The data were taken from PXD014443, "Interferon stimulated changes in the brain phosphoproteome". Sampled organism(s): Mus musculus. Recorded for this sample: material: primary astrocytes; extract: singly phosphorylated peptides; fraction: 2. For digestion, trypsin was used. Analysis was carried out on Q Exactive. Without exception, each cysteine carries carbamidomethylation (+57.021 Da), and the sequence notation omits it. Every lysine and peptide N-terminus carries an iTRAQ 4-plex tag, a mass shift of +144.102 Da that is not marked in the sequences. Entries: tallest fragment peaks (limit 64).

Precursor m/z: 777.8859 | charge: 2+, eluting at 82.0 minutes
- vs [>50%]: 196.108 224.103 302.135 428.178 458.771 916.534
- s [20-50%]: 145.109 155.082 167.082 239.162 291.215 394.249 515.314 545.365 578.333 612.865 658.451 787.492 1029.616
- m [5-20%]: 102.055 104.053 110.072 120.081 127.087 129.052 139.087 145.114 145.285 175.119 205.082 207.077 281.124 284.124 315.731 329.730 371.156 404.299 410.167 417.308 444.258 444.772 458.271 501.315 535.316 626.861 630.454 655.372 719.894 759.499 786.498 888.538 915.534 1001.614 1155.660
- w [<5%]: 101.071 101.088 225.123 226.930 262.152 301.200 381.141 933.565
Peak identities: 101.071 [Q immonium]; 102.055 [E immonium]; 127.087 [PG-CO internal]; 145.109 [whole tag]; 155.082 [PG internal]; 205.082 [y2]; 284.124 [y3-H2O]; 302.135 [y3]; 371.156 [y4-H3PO4]; 417.308 [b1]; 428.178 [y5-H3PO4]; 458.771 [b5(2+)]; 515.314 [b6(2+)]; 535.316 [b7-NH3(2+)]; 545.365 [b2]; 578.333 [b8-H3PO4(2+)]; 626.861 [b9-H3PO4(2+)]; 630.454 [a3]; 655.372 [b10-H3PO4(2+)]; 658.451 [b3]; 759.499 [a4]; 787.492 [b4]; 888.538 [a5]; 916.534 [b5]; 1029.616 [b6]; 1155.660 [b8-H3PO4]
Putative peptide: KQLEELGS(+79.97)PGE
Confidence: 99%
PTMs: phosphorylation on S8
Elemental formula: C58[13C]6H108N15[15N]2O25P
Theoretical neutral mass: 1553.7582 Da
Precursor mass error: -0.6 ppm
Cleavages seen: 8 of 10
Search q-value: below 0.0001
Species: Mus musculus
Precursor neutral mass: 1553.757 Da
Order not shown by the fragments: G7-S8, G10-E11